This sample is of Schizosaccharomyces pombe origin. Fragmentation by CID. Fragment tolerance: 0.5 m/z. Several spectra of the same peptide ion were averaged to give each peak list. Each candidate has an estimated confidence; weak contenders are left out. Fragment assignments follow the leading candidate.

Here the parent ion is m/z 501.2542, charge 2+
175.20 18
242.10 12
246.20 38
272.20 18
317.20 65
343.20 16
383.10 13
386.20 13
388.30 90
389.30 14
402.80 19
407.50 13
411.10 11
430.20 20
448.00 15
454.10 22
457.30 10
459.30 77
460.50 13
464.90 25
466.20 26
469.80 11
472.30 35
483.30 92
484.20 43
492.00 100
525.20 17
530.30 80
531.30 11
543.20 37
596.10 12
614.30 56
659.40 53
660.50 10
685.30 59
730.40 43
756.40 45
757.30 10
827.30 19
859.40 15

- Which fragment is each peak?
  m/z 175.20: y(1) +R
m/z 246.20: y(2) +A
m/z 317.20: y(3) +A
m/z 388.30: y(4) +A
m/z 459.30: y(5) +A
m/z 530.30: y(6) +A
m/z 659.40: y(7) +E
m/z 730.40: y(8) +A
m/z 859.40: y(9) +E
m/z 430.20: y(9)^2
m/z 272.20: b(3) +AAE
m/z 343.20: b(4) +A
m/z 472.30: b(5) +E
m/z 543.20: b(6) +A
m/z 614.30: b(7) +A
m/z 685.30: b(8) +A
m/z 756.40: b(9) +A
m/z 827.30: b(10) +A
m/z 525.20: b(6)-18
m/z 492.00: parent-18^2
m/z 389.30: y(4)+i
m/z 531.30: y(6)+i
m/z 660.50: y(7)+i
m/z 757.30: b(9)+i

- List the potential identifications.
  AAEAEAAAAAR - 0.99

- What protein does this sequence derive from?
  Probable asparagine--tRNA ligase, cytoplasmic (nrs1, O94567), residues 89 to 99.

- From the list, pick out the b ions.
  b3, b4, b5, b6, b7, b8, b9 and b10.

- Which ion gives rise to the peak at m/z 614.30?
  m/z 614.30 is identified as b(7), representing the first 7 residues (AAEAEAA), charge 1+.